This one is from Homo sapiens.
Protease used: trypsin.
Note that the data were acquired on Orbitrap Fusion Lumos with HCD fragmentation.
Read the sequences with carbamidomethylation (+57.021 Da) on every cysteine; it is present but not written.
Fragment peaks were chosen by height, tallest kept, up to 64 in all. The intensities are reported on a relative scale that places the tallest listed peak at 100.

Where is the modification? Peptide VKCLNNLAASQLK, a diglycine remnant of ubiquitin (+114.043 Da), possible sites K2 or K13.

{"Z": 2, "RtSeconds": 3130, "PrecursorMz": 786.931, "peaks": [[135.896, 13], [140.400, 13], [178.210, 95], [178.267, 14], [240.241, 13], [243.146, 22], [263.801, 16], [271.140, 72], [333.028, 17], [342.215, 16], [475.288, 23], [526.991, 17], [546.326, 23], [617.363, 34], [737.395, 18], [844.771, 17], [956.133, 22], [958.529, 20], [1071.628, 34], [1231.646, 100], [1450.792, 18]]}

Checked against y6 at 617.363, y10 at 1071.628 and y11 at 1231.646: K2 fits, no fit for K13. The site is K2, that is, VK(+114.04)CLNNLAASQLK.

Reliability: 0.99
Peak labels: {"342.215": "b2", "475.288": "y4", "546.326": "y5", "617.363": "y6", "737.395": "y12++", "958.529": "y9", "1071.628": "y10", "1231.646": "y11"}